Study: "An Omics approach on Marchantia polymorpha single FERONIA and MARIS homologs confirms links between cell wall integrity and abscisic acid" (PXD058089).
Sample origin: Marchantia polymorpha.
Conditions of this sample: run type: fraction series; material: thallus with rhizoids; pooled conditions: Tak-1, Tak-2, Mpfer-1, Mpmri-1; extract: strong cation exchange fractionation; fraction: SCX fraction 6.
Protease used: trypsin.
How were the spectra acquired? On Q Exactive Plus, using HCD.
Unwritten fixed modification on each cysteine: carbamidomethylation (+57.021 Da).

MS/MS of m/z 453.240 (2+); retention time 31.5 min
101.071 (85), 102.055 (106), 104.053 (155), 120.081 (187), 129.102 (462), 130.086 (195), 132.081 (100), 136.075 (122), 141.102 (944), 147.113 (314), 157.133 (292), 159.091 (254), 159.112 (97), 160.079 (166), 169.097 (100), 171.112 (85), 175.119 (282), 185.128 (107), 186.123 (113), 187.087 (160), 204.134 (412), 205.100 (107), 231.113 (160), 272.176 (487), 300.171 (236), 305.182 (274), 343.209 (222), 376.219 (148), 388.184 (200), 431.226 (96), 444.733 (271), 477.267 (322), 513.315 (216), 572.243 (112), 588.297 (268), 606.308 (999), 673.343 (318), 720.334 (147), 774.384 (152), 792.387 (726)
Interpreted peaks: 147.113 -> y1; 204.134 -> y2; 305.182 -> y3; 376.219 -> y4; 477.267 -> y5; 606.308 -> y6; 792.387 -> y7; 300.171 -> b2; 129.102 -> y1-H2O; 130.086 -> y1-NH3; 186.123 -> y2-H2O; 588.297 -> y6-H2O; 774.384 -> y7-H2O; 388.184 -> y7-NH3^2; 272.176 -> a2; 102.055 -> E immonium; 159.091 -> W immonium
Best hit: IWETATGK
Confidence: 0.99
Formula: C41H64N10O13
Theoretical neutral mass: 904.4654 Da
Share of listed intensity explained: 56%
Backbone bonds with an ion: 7 of 7
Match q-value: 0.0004